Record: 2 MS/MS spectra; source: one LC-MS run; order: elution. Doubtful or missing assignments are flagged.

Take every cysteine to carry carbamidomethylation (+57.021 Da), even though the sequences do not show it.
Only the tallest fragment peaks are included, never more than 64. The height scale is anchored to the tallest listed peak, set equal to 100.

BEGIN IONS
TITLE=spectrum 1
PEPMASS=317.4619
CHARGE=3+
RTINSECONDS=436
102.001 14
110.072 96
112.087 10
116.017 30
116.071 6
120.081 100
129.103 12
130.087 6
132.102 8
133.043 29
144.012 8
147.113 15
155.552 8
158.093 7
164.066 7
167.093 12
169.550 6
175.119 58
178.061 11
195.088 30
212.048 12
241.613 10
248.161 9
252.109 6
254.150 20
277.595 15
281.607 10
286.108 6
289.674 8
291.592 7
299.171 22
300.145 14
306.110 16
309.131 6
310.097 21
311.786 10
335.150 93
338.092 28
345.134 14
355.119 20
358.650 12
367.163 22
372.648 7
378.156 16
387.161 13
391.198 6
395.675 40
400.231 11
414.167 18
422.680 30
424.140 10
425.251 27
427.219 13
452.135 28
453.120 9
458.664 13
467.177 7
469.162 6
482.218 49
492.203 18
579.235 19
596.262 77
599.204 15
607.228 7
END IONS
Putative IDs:
- CGHNFCR 99%
Fragment ions: Imm-H 110.072 | Imm-R-NH3 112.087 | Imm-F 120.081 | a1 133.043 | y1-NH3 158.093 | int(GH-CO) 167.093 | y1 175.119 | b3^2+ 178.061 | int(GH) 195.088 | y3^2+ 241.613 | int(HN) 252.109 | int(GHN) 309.131 | precursor-NH3^3+ 311.786 | y2 335.150 | b3 355.119 | y5-NH3^2+ 358.650 | y5^2+ 367.163 | y6-NH3^2+ 387.161 | y6^2+ 395.675 | b4-NH3 452.135 | b4 469.162 | y3 482.218 | y4-NH3 579.235 | y4 596.262 | b5-NH3 599.204

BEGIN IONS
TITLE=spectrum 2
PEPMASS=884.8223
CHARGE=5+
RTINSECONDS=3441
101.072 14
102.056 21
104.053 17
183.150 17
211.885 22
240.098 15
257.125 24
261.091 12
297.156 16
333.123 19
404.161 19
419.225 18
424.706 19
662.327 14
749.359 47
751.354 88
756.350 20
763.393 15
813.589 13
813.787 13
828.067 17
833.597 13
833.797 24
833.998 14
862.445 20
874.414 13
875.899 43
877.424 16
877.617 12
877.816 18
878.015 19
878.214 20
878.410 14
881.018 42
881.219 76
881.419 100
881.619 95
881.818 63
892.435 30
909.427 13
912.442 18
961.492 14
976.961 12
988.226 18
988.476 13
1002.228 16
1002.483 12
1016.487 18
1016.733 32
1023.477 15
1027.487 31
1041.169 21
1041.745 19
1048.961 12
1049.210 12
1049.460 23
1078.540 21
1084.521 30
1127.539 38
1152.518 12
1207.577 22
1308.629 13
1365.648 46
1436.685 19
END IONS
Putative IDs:
- LSQKRFLM[+15.9949]NTEMEEGKDLSLTEAQIGREGMDDVYRADK 35%
- LSQKRFLMNTEM[+15.9949]EEGKDLSLTEAQIGREGMDDVYRADK 25%
- another sequence or form 40%
Fragment ions, assuming the first: Imm-Q 101.072 | Imm-E 102.056 | Imm-M 104.053 | y13^2+ 756.350 | y22^3+ 828.067 | b14^2+ 877.424 | precursor-H2O^5+ 881.219 | precursor-NH3^5+ 881.419 | precursor-NH3^5+ isotope 881.619 | precursor-NH3^5+ 2nd isotope 881.818 | y16^2+ 912.442 | y17^2+ 976.961 | b17^2+ 1027.487 | b19^2+ 1127.539

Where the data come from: The sample was prepared from Homo sapiens. The sample: strain: U2OS; material: cells; method: Q Exactive HF; fraction: F3. Fragmented using HCD.